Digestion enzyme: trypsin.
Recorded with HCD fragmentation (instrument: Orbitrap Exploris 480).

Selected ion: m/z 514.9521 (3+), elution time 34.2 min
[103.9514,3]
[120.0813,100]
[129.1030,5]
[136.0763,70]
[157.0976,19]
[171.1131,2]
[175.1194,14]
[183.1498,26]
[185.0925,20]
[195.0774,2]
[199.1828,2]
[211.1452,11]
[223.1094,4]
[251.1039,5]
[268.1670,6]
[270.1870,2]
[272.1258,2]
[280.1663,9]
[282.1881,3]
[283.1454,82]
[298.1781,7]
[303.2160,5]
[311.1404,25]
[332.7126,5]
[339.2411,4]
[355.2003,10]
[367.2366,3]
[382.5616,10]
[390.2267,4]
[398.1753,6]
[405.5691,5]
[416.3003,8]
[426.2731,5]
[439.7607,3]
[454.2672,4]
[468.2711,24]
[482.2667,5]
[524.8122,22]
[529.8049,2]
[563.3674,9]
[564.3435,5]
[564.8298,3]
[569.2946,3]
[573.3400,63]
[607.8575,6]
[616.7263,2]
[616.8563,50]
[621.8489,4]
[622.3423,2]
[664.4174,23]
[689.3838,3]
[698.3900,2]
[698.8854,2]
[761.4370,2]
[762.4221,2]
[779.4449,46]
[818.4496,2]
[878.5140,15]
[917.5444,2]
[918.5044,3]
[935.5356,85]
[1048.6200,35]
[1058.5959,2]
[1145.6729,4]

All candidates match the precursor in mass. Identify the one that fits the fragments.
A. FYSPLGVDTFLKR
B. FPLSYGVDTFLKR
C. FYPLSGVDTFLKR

A; FYSPLGVDTFLKR.

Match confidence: high
Assigned peaks:
  120.08 imm F
  129.10 internal GV-CO
  136.08 imm Y
  157.10 internal GV
  171.11 internal LG
  175.12 y1
  183.15 internal PL-CO
  185.09 internal SP
  211.15 internal PL
  223.11 internal YS-CO
  251.10 internal YS
  268.17 internal PLG
  272.13 internal GVD
  280.17 internal SPL-H2O
  282.19 y4²⁺
  283.15 a2
  298.18 internal SPL
  303.22 y2
  311.14 b2
  332.71 y5²⁺
  355.20 internal SPLG
  367.24 internal PLGV
  382.56 y10³⁺
  390.23 y6²⁺
  398.18 b3
  416.30 y3
  439.76 y7²⁺
  468.27 y8²⁺
  482.27 internal PLGVD
  524.81 y9²⁺
  563.37 y4
  564.83 y10-NH3²⁺
  573.34 y10²⁺
  607.86 y11-H2O²⁺
  616.86 y11²⁺
  664.42 y5
  689.38 y12-H2O²⁺
  698.39 y12²⁺
  698.89 y12²⁺ M+1
  761.44 y6-H2O
  762.42 y6-NH3
  779.44 y6
  878.51 y7
  918.50 y8-NH3
  935.54 y8
  1048.62 y9
  1145.67 y10